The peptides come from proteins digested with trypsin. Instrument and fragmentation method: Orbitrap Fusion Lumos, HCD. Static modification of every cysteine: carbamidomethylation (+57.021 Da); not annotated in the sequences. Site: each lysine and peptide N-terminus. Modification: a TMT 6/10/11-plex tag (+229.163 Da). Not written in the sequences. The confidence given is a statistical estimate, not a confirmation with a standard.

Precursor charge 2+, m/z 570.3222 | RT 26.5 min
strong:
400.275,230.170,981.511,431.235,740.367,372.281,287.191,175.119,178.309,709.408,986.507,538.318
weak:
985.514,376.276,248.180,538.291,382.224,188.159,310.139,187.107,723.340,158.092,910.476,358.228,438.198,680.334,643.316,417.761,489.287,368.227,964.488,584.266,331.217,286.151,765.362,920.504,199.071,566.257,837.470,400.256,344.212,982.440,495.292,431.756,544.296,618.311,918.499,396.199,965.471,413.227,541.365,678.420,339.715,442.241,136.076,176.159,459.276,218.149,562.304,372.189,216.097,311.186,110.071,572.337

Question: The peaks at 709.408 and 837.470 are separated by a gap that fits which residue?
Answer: A residue mass of 128.059, that of glutamine (Q), matches the observed gap of 128.062.

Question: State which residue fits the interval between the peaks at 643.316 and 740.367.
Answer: That is a gap of 97.051, so it matches proline (P) (residue mass 97.053).

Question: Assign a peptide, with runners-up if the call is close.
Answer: GIPPDQQR
Assignment confidence: high
Could also be: none

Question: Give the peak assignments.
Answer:
- y1 +R, 175.119
- y3 +QQ, 431.235
- y5 +PD, 643.316
- y6 +P, 740.367
- b1 +G, 287.191
- b2 +I, 400.275
- b5 +PPD, 709.408
- b6 +Q, 837.470
- y1-NH3, 158.092
- y2-NH3, 286.151
- y3-H2O, 413.227
- y6-NH3, 723.340
- a2, 372.281
- int PPD, 310.139
- int PPDQ, 438.198
- int PPDQQ, 566.257
- whole tag, 230.170